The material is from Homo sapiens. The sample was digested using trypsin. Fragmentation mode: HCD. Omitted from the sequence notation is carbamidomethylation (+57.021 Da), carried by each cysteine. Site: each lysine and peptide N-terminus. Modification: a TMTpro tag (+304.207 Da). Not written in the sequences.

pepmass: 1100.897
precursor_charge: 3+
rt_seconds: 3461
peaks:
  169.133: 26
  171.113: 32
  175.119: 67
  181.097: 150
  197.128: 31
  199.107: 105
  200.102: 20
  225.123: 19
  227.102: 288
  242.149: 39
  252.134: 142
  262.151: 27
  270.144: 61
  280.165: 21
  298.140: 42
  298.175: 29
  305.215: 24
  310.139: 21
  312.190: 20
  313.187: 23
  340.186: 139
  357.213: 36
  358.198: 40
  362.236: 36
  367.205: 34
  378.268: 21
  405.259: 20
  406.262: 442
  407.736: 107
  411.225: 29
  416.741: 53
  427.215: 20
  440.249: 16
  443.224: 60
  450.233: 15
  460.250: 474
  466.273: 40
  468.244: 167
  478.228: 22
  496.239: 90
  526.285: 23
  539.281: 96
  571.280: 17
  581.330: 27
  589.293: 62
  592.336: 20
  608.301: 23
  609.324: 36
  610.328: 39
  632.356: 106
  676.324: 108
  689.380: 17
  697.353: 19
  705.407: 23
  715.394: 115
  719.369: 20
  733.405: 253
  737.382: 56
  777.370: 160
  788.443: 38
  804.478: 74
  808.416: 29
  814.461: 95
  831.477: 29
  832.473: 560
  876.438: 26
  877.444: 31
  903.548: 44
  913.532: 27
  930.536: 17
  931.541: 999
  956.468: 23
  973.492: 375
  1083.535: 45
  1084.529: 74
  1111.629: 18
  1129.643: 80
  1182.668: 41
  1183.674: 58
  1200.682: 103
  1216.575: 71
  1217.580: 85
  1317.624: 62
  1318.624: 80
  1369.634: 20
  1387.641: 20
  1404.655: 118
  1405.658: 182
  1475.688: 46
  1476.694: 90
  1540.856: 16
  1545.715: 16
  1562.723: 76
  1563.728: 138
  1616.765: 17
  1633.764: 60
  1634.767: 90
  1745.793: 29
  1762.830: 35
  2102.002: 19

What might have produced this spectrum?
TPETVVPTAPELQASASTDQPVTSEPTSR
Chance of being right: 99%

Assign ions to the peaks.
internal VP-CO 169.133; internal PT-CO 171.113; y1 175.119; internal PT-H2O 181.097; internal VP 197.128; internal PT 199.107; internal QA 200.102; internal PE 227.102; internal LQ 242.149; internal PTA-H2O 252.134; y2 262.151; internal PTA 270.144; internal VPT-H2O 280.165; internal APE 298.140; internal VPT 298.175; intact tag 305.215; internal LQA 313.187; internal PEL 340.186; a1 378.268; b1 406.262; internal APEL 411.225; internal PETV 427.215; y4-NH3 443.224; y4 460.250; internal PELQ 468.244; internal PTAPE 496.239; internal PETVV 526.285; internal PELQA 539.281; y5-H2O 571.280; y5 589.293; internal PTAPEL 609.324; b3 632.356; y6 676.324; a4 705.407; b4-H2O 715.394; b4 733.405; y7 777.370; a5 804.478; b5-H2O 814.461; b5 832.473; y8 876.438; a6 903.548; b6-H2O 913.532; b6 931.541; y9-NH3 956.468; y9 973.492; y10-H2O 1083.535; y10-NH3 1084.529; b8-H2O 1111.629; b8 1129.643; b9-H2O 1182.668; b9-H2O M+1 1183.674; b9 1200.682; y11 1216.575; y11 M+1 1217.580; y12 1317.624; y12 M+1 1318.624; y13-NH3 1387.641; y13 1404.655; y13 M+1 1405.658; y14 1475.688; y15-NH3 1545.715; y15 1562.723; y15 M+1 1563.728; y16 1633.764; y16 M+1 1634.767